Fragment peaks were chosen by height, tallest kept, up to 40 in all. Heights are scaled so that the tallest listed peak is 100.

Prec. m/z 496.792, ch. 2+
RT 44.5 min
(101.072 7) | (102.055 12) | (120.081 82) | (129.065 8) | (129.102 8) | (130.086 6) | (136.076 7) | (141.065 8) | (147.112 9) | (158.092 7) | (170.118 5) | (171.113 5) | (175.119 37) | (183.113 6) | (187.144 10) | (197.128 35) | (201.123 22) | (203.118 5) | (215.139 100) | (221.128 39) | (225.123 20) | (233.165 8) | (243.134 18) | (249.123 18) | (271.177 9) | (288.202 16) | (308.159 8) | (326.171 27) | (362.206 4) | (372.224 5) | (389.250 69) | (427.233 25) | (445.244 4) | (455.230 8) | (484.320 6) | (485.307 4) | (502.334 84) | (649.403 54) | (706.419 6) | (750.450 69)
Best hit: ELTFLTLR
Assignment confidence: 0.99
Mods: none
Molecular formula: C46H77N11O13
Theoretical neutral mass: 991.5702 Da
Intensity explained: 77%
Backbone bonds with an ion: 6 of 7
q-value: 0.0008
Protein's organism: Salmo salar
Assigned peaks:
102.06	a1
120.08	F immonium
158.09	y1-17
175.12	y1
215.14	a2
221.13	int. TF-28
225.12	b2-18
243.13	b2
249.12	int. TF
271.18	y2-17
288.20	y2
326.17	b3-18
362.21	int. LTF
372.22	y3-17
389.25	y3
484.32	y4-18
485.31	y4-17
502.33	y4
649.40	y5
750.45	y6

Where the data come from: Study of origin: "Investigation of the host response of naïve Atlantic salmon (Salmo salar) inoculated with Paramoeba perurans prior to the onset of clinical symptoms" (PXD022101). The sample comes from Salmo salar. Naive Atlantic salmon were challenged with the amoeba Paramoeba perurans, the cause of amoebic gill disease, and gill and serum were sampled from unchallenged controls and at 2, 3, 4, 7, 9, 11 and 14 days post-inoculation (four fish per timepoint). Label-free proteomics compared each timepoint with naive controls to characterise the early host immune response. This deposit holds serum runs only. Conditions of this sample: material: blood serum. Proteins were proteolysed with trypsin. Spectra from Q Exactive, fragmentation method HCD.